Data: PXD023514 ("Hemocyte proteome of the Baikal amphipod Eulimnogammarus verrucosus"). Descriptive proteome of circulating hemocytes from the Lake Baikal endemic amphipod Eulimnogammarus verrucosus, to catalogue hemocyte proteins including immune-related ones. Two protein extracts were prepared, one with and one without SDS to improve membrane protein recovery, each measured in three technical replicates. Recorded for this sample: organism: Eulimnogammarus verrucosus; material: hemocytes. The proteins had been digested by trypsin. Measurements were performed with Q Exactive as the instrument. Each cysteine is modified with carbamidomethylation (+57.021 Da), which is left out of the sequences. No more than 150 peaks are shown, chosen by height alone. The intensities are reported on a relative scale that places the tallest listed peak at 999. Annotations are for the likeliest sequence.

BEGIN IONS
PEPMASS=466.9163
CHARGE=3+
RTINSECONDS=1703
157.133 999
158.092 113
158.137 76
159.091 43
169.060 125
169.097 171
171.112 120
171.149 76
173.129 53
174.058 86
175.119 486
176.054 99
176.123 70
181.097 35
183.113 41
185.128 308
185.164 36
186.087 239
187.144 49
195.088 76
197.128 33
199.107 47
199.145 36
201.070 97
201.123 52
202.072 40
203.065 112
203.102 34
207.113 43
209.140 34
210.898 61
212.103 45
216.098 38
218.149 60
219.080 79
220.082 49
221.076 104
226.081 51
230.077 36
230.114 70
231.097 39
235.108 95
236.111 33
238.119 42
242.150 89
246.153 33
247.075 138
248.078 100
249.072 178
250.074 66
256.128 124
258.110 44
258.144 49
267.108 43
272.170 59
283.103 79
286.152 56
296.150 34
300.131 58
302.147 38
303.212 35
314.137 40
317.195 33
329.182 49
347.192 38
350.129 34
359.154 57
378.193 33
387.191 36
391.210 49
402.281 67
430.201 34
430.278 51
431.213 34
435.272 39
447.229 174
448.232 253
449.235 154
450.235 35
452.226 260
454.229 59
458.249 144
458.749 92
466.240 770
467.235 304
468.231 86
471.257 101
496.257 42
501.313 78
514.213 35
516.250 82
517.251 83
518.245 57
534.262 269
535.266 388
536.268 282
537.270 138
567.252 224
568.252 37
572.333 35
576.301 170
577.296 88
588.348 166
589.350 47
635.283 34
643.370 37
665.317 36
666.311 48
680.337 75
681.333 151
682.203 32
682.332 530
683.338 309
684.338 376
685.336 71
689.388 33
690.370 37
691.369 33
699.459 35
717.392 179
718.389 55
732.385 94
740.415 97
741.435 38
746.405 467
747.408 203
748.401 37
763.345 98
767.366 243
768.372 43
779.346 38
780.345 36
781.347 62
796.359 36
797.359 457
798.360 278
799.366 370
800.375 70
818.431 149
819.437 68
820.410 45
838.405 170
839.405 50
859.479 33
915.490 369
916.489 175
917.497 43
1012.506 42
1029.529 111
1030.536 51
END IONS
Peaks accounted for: {"157.133": "a2", "158.092": "y1-17", "158.137": "a2 M+1", "175.119": "y1", "176.123": "y1 M+1", "185.128": "b2", "242.150": "b3", "300.131": "internal-GQN", "303.212": "y2", "402.281": "y3", "458.249": "y8^2+", "458.749": "y8^2+ M+1", "514.213": "internal-PTEAD", "588.348": "y5", "589.350": "y5 M+1", "665.317": "b7-17", "717.392": "y6", "818.431": "y7", "819.437": "y7 M+1", "915.490": "y8", "916.489": "y8 M+1", "917.497": "y8 M+2", "1012.506": "y9-17", "1029.529": "y9", "1030.536": "y9 M+1"}
Likeliest peptide: ALGQNPTEADVKR
Conf.: very high, 99%
Mods: none
Chemical formula: C58H99N19O21
Mass error: +0.6 ppm
Neutral mass: 1397.727 Da